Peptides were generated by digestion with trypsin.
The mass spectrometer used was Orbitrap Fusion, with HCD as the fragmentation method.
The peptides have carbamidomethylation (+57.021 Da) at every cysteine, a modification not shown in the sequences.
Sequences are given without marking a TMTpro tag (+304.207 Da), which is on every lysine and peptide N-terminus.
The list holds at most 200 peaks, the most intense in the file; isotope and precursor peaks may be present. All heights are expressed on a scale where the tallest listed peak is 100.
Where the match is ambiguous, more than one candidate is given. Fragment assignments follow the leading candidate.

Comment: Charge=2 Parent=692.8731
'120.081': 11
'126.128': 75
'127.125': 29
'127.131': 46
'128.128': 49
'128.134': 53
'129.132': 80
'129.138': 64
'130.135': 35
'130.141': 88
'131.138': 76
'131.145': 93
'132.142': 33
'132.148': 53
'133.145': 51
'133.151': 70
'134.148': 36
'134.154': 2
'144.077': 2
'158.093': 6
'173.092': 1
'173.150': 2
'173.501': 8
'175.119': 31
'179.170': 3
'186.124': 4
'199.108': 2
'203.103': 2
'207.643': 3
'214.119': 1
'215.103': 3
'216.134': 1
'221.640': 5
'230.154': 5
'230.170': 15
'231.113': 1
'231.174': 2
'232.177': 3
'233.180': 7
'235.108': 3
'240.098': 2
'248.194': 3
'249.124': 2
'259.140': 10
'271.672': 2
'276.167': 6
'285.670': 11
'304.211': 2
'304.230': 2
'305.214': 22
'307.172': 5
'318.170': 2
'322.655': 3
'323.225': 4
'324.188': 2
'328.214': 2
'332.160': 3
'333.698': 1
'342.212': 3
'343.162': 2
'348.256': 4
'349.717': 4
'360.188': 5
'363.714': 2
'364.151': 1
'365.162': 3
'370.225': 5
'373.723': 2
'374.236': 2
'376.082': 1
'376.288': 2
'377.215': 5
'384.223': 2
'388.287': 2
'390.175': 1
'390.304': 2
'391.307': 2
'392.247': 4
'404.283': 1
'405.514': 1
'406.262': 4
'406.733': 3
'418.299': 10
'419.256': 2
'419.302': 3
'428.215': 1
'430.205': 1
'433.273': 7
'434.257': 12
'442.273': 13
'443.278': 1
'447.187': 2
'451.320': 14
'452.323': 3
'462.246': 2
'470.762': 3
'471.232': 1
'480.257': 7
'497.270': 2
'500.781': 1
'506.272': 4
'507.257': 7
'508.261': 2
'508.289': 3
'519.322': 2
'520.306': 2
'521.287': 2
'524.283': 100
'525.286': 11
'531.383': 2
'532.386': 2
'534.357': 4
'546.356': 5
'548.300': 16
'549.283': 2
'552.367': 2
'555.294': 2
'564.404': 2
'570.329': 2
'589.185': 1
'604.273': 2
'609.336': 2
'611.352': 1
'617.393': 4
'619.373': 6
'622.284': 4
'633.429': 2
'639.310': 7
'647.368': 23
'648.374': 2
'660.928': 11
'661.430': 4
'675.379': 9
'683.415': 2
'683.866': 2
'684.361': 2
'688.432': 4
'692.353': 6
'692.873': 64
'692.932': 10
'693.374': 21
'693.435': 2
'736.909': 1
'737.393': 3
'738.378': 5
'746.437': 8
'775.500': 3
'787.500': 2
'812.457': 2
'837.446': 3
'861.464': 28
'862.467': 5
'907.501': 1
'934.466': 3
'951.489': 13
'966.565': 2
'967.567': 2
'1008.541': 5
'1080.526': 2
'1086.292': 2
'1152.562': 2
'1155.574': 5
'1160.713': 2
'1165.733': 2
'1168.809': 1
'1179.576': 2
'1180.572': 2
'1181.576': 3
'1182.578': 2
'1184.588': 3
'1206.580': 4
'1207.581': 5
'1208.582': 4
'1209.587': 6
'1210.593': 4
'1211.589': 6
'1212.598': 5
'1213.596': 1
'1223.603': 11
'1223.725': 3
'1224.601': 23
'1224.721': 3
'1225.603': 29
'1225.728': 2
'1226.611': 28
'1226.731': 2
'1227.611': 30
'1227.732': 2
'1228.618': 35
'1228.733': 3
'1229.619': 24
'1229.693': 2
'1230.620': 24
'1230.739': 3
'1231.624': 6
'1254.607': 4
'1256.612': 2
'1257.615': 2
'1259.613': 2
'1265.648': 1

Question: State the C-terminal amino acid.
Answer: It is arginine (R).

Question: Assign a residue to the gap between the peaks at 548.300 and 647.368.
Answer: gap=99.068; residue=valine (V); residue mass=99.068

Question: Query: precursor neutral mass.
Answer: 1383.732 Da, where the mass equals 2 times (m/z − 1.00728).

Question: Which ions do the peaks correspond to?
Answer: 175.12 = y1 +R, 276.17 = y2 +T, 377.22 = y3 +T, 524.28 = y4 +F, 639.31 = y5 +D, 738.38 = y6 +V, 837.45 = y7 +V, 951.49 = y8 +N, 434.26 = b1 +E, 548.30 = b2 +N, 647.37 = b3 +V, 746.44 = b4 +V, 861.46 = b5 +D, 1008.54 = b6 +F, 158.09 = y1-NH3, 259.14 = y2-NH3, 360.19 = y3-NH3, 506.27 = y4-H2O, 507.26 = y4-NH3, 622.28 = y5-NH3, 934.47 = y8-NH3, 406.26 = a1, 520.31 = a2, 619.37 = a3, 683.87 = prec-H2O++, 684.36 = prec-NH3++, 692.87 = prec++, 186.12 = internal NV-CO, 203.10 = internal TT, 214.12 = internal NV, 215.10 = internal VD, 231.11 = internal FT-H2O, 249.12 = internal FT, 364.15 = internal DFT, 428.22 = internal NVVD, 120.08 = immonium F, 305.21 = cleaved tag, 126.13 = tag reporter, 127.13 = tag reporter, 127.13 = tag reporter, 128.13 = tag reporter, 128.13 = tag reporter, 129.13 = tag reporter, 129.14 = tag reporter, 130.14 = tag reporter, 130.14 = tag reporter, 131.14 = tag reporter, 131.15 = tag reporter, 132.14 = tag reporter, 132.15 = tag reporter, 133.15 = tag reporter, 133.15 = tag reporter, 134.15 = tag reporter, 134.15 = tag reporter, 508.26 = y4-NH3 iso1, 525.29 = y4 iso1, 648.37 = b3 iso1, 693.37 = prec++ iso1, 862.47 = b5 iso1

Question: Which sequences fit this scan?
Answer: ENVVDFTTR, 0.99